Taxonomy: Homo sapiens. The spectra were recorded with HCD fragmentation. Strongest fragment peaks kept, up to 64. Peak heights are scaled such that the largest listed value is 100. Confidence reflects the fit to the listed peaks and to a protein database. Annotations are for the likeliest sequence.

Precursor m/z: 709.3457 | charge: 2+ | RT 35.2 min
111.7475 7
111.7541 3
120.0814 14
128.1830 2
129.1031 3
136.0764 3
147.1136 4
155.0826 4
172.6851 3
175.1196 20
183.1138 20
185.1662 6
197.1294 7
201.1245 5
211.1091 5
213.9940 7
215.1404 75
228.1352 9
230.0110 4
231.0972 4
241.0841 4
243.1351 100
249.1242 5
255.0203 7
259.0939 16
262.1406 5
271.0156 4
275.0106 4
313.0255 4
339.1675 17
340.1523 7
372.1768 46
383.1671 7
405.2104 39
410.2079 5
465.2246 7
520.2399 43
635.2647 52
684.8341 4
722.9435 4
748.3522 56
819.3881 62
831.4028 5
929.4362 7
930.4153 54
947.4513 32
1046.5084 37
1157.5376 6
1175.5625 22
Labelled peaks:
y1: 175.1196
y3: 405.2104
y4: 520.2399
y5: 635.2647
y6: 748.3522
y7: 819.3881
y8: 947.4513
y9: 1046.5084
y10: 1175.5625
b2: 243.1351
b3: 372.1768
y8-18: 929.4362
y8-17: 930.4153
y8-18(2+): 465.2246
y10-18: 1157.5376
a2: 215.1404
VQ internal: 228.1352
TE internal: 231.0972
EE-18 internal: 241.0841
EE internal: 259.0939
Best hit: IEEVQALDDTER
Probability: 99%
Competing matches: -
Formula: C58H96N16O25 | Theoretical neutral mass: 1416.6733 Da | Precursor mass error: +2.5 ppm | Matched intensity: 80% | Backbone bonds with an ion: 9 of 11 | Protein: Deoxyuridine 5'-triphosphate nucleotidohydrolase, mitochondrial (DUT, P33316) | Residues: 230-241 | Taxon: Homo sapiens | Residues the ladder does not order: I1-E2, T10-E11